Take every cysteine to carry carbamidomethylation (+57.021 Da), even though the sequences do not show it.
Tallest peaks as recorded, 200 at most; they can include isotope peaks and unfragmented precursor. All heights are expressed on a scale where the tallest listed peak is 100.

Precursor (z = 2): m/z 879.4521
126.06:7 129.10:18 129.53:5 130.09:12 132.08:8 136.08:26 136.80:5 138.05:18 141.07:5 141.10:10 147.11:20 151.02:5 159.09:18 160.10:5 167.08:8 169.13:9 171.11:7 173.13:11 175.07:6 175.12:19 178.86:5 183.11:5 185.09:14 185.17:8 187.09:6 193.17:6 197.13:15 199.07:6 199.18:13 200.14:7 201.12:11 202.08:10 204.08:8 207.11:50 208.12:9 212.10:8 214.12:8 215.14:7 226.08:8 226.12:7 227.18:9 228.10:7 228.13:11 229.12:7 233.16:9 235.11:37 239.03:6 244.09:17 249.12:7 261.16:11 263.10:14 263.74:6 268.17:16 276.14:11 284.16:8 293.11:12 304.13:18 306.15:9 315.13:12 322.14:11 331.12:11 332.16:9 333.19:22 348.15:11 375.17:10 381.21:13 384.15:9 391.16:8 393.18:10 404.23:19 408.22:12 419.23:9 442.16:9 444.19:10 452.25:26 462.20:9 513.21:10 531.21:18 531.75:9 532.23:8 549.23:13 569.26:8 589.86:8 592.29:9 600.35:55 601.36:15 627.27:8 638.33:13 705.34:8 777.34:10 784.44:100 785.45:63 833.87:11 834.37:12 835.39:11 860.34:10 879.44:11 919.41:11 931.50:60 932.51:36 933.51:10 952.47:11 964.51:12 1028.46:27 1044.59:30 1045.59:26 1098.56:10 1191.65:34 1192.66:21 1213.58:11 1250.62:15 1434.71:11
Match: SFSSSAFLFPSPVAWK
Certainty: very high
Competing matches: -
Mods: none | Calculated mass: 1756.8825 Da | Matched intensity: 50% | Backbone bonds with an ion: 10 of 15
Explained peaks:
y1: 147.11
y2: 333.19
y3: 404.23
y5: 600.35
y7: 784.44
y8: 931.50
y9: 1044.59
y10: 1191.65
b2: 235.11
b3: 322.14
y1-18: 129.10
y1-17: 130.09
b3-18: 304.13
b6-18: 549.23
a2: 207.11
p^2: 879.44
PVA internal: 268.17
SAF internal: 306.15
PSPV internal: 381.21
SSAF internal: 393.18
SAFL internal: 419.23
PSPVA internal: 452.25
PSPVAW internal: 638.33
immonium W: 159.09
immonium W 13C: 160.10
a2 13C: 208.12
y5 13C: 601.36
y7 13C: 785.45
y8 13C: 932.51
y8 13C2: 933.51
y9 13C: 1045.59
y10 13C: 1192.66

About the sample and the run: Protease for the digest: trypsin. Peptide fragmentation: HCD.